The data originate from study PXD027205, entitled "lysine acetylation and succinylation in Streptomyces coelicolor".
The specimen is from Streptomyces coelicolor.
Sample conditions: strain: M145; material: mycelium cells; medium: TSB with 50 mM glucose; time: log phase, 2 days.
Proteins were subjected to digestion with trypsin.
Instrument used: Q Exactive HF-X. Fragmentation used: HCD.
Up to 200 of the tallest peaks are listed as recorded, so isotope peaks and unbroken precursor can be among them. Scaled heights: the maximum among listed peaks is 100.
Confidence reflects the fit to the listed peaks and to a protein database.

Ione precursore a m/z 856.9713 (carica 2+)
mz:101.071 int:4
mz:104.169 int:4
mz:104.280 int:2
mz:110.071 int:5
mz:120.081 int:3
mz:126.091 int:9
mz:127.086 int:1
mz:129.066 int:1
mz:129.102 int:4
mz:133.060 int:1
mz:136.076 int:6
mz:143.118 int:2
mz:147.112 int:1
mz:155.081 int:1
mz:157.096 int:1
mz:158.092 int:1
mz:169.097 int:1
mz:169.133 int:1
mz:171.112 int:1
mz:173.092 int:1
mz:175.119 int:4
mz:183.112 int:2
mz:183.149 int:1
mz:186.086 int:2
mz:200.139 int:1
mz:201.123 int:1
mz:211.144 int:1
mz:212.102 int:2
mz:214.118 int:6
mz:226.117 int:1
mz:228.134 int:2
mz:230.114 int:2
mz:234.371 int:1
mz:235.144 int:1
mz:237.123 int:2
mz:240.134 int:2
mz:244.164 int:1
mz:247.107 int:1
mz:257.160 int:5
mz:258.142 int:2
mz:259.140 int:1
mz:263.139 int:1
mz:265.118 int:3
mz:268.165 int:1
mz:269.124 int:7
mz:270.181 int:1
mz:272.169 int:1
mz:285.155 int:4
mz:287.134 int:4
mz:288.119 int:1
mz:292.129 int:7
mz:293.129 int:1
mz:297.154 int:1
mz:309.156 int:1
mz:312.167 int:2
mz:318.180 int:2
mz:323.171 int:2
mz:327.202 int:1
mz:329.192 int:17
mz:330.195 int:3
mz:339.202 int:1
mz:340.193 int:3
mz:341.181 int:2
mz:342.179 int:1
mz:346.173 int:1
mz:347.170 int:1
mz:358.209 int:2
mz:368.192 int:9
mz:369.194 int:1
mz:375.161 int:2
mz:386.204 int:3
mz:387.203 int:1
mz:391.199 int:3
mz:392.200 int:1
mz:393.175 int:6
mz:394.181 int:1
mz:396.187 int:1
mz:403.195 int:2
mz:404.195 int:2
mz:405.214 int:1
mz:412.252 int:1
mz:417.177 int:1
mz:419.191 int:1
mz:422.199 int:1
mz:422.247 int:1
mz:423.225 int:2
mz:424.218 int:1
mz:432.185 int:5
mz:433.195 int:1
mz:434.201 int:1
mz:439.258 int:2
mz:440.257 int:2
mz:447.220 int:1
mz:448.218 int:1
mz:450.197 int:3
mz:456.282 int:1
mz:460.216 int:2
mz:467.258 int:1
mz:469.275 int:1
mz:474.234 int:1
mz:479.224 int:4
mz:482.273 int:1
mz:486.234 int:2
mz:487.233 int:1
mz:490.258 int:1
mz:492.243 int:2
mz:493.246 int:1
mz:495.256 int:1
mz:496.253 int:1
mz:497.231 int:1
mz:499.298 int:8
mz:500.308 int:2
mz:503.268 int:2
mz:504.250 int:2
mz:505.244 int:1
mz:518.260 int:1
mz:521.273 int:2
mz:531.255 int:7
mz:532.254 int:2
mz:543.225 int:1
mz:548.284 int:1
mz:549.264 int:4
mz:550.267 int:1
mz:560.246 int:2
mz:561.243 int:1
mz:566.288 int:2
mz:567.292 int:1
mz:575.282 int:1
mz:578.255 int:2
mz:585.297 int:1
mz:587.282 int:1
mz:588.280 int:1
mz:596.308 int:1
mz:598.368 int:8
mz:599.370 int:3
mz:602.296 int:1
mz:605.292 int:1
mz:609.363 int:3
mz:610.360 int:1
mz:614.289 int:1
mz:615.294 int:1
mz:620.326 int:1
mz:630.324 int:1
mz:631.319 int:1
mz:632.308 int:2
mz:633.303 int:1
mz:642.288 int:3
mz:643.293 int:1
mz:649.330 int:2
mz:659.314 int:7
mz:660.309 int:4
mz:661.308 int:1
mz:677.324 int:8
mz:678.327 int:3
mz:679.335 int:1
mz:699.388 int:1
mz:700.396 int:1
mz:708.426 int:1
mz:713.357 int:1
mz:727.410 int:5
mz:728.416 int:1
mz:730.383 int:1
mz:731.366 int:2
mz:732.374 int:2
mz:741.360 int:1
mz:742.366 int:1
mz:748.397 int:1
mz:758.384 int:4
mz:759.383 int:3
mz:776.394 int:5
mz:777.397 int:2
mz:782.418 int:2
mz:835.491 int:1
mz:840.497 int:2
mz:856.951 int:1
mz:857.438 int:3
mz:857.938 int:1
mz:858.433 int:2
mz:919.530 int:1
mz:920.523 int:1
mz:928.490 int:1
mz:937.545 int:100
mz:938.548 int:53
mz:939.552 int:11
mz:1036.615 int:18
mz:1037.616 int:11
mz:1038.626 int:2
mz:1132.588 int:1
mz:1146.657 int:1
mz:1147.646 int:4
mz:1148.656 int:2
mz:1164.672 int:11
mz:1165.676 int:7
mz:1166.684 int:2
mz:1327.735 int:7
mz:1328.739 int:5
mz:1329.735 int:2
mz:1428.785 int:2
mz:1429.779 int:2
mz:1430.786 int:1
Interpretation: VGGATYQVPIEVK[Acetyl]PGR
Confidence: 99%
Modified residues: acetylation on K13
Formula: C77H125N21O23
Calculated mass: 1711.9257 Da
Precursor error: +1.4 ppm
Share of listed intensity explained: 74%
Bonds covered: 13 of 15
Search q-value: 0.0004
Protein's organism: Streptomyces coelicolor
Precursor neutral mass: 1711.928 Da
Order taken from the database: V1-G2, P14-G15
Annotation:
175.119 → y1
329.192 → y3
499.298 → y4
598.368 → y5
727.410 → y6
840.497 → y7
937.545 → y8
469.275 → y8 2+
1036.615 → y9
1164.672 → y10
1327.735 → y11
1428.785 → y12
157.096 → b2
214.118 → b3
285.155 → b4
386.204 → b5
549.264 → b6
677.324 → b7
776.394 → b8
158.092 → y1-NH3
312.167 → y3-NH3
482.273 → y4-NH3
919.530 → y8-H2O
920.523 → y8-NH3
1146.657 → y10-H2O
1147.646 → y10-NH3
368.192 → b5-H2O
531.255 → b6-H2O
659.314 → b7-H2O
758.384 → b8-H2O
129.102 → a2
257.160 → a4
358.209 → a5
521.273 → a6
649.330 → a7
748.397 → a8
127.086 → int PG-CO
129.066 → int GA
155.081 → int PG
173.092 → int AT
183.149 → int PI-CO
186.086 → int GGA
200.139 → int QV-CO
211.144 → int PI
212.102 → int GAT-H2O
228.134 → int QV
230.114 → int GAT
237.123 → int TY-CO
247.107 → int TY-H2O
265.118 → int TY
268.165 → int K[Acetyl]P
270.181 → int VK[Acetyl]
287.134 → int GGAT
292.129 → int YQ
391.199 → int YQV
393.175 → int TYQ
439.258 → int VPIE
492.243 → int TYQV
609.363 → int PIEVK[Acetyl]
101.071 → imm(Q)
126.091 → imm(K(ac)-NH3)
136.076 → imm(Y)
143.118 → imm(K(ac))
293.129 → int YQ isotope
330.195 → y3 isotope
369.194 → b5-H2O isotope
387.203 → b5 isotope
392.200 → int YQV isotope
394.181 → int TYQ isotope
493.246 → int TYQV isotope
532.254 → b6-H2O isotope
550.267 → b6 isotope
599.370 → y5 isotope
678.327 → b7 isotope
679.335 → b7 2nd isotope
728.416 → y6 isotope
759.383 → b8-H2O isotope
777.397 → b8 isotope
938.548 → y8 isotope
939.552 → y8 2nd isotope
1037.616 → y9 isotope
1038.626 → y9 2nd isotope
1148.656 → y10-NH3 isotope
1165.676 → y10 isotope
1166.684 → y10 2nd isotope
1328.739 → y11 isotope
1329.735 → y11 2nd isotope
1429.779 → y12 isotope
1430.786 → y12 2nd isotope